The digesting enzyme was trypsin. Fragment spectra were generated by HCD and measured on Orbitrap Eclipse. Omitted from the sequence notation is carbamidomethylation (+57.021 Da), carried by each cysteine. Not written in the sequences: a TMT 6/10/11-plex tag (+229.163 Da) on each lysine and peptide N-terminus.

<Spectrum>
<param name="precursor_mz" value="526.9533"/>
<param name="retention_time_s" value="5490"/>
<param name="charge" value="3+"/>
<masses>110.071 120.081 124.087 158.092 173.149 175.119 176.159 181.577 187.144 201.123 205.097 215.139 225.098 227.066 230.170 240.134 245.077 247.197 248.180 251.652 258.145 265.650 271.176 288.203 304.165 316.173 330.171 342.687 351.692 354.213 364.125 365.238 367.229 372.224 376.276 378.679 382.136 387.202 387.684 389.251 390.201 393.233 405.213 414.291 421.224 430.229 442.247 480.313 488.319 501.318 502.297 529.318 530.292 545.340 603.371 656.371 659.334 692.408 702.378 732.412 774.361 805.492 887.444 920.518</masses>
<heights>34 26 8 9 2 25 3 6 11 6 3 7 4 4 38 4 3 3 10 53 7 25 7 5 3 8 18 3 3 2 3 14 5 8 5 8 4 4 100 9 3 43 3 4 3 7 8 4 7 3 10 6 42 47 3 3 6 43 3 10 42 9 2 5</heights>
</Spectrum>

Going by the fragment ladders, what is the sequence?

The neutral mass calculated from the precursor m/z 526.9533 and charge 3+ is 1577.838 Da.

y series, read from the C-terminus, beginning at water plus a proton (19.018):
y1 175.119: +156.101 = R
y2 288.203: +113.084 = L/I
y3 389.251: +101.048 = T
y4 488.319: +99.068 = V
y5 545.340: +57.021 = G
y6 692.408: +147.068 = F
y7 805.492: +113.084 = L/I
y8 920.518: +115.026 = D
Whole peptide (MH+) minus the last y ion: 658.33 = an unresolved gap

b series, N-terminal residue first, counted from a proton (1.007):
b1 393.233: +392.226 = Y with the terminal +229.16
b2 530.292: +137.059 = H
b3 659.334: +129.042 = E
b4 774.361: +115.027 = D
b5 887.444: +113.083 = L/I

Matched peptide: YHEDIFGVTLR. Calculated mass: 1577.840 Da. Caveat: nothing in these steps tells L from I.

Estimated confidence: secure, 99%
Fragment ions:
387.684	b4++
545.340	y5
393.233	b1
692.408	y6
530.292	b2
774.361	b4
230.170	intact tag
110.071	imm H
120.081	imm F
265.650	b2++
175.119	y1
330.171	b3++
365.238	a1
187.144	internal TL-CO
502.297	a2
389.251	y3
805.492	y7
158.092	y1-NH3
372.224	y3-NH3
378.679	b4-H2O++
258.145	internal GVT
215.139	internal TL
271.176	y2-NH3
488.319	y4
659.334	b3
201.123	internal VT
288.203	y2
920.518	y8
240.134	internal GVT-H2O
227.066	internal ED-H2O
382.136	internal HED
245.077	internal ED
205.097	internal FG
304.165	internal FGV
405.213	internal FGVT
364.125	internal HED-H2O
887.444	b5